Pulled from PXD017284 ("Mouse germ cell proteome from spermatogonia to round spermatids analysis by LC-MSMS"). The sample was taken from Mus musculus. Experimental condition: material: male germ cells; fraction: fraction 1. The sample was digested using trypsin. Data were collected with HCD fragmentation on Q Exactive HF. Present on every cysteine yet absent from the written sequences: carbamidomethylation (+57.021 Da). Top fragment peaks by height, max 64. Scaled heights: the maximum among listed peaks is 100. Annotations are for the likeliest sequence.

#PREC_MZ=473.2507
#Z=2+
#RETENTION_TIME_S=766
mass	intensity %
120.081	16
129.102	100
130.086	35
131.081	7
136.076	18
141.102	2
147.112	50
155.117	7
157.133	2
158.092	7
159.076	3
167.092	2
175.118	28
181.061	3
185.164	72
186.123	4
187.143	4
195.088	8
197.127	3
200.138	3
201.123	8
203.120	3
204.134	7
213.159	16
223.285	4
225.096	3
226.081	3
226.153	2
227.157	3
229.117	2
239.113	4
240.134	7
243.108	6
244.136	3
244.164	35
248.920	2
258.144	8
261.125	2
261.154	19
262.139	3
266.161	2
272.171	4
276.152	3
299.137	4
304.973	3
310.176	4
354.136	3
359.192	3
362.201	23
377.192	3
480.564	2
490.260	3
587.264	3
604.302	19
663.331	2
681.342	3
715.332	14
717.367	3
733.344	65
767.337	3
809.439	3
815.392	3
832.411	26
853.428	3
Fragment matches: [(129.102, "y1-H2O"), (130.086, "y1-NH3"), (131.081, "internal-TG-CO"), (147.112, "y1"), (159.076, "internal-TG"), (185.164, "a2"), (186.123, "y2-H2O"), (201.123, "internal-VE-CO"), (204.134, "y2"), (213.159, "b2"), (229.117, "internal-VE"), (243.108, "internal-NQ"), (261.154, "y3"), (362.201, "y4"), (490.260, "y5"), (604.302, "y6"), (715.332, "y7-H2O"), (733.344, "y7"), (815.392, "y8-NH3"), (832.411, "y8")]
Top hit: IVENQTGGK
How sure: near certain, 99%
Modifications: none | Elemental formula: C39H68N12O15 | Mass error: -6.2 ppm | Intensity explained: 67% | Cleavages seen: 8 of 8 | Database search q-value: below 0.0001 | Organism: Mus musculus | Neutral mass: 944.487 Da